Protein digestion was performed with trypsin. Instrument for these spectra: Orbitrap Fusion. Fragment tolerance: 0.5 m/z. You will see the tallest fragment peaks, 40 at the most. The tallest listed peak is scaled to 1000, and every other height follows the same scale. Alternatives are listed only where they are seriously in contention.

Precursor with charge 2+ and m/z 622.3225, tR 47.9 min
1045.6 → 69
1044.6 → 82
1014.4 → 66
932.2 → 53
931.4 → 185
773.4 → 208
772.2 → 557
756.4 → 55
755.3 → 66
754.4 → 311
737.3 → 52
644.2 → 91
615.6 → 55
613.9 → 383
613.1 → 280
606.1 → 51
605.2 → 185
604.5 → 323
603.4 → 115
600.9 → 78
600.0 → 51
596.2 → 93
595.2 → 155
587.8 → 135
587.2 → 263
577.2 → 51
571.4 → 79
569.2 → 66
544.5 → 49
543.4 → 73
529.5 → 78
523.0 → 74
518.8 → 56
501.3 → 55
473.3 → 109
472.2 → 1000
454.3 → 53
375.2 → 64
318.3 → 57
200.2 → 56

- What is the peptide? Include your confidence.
  1. AQLSEATAPPMK (prob. 99%)

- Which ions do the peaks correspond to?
  375.2	y_3 +PMK
472.2	y_4 +P
543.4	y_5 +A
644.2	y_6 +T
931.4	y_9 +SEA
1044.6	y_10 +L
523.0	y_10^2
587.2	y_11^2 +Q
200.2	b_2 +AQ
772.2	b_8
454.3	y_4-18
754.4	b_8-18
501.3	a_5
613.1	precursor-18^2
473.3	y_4+i
773.4	b_8+i
932.2	y_9+i
1045.6	y_10+i

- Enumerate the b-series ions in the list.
  b2 and b8.

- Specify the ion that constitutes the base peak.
  At m/z 472.2: y_4, corresponding to the last 4 residues (PPMK), charge 1+.

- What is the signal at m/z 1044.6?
  At m/z 1044.6: y_10, corresponding to the last 10 residues (LSEATAPPMK), charge 1+.

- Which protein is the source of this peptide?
  Acetyl-CoA decarbonylase/synthase complex subunit gamma (acsC, A0AAC9W2C6), residues 51 to 62 (other genes whose proteins hold it: 1).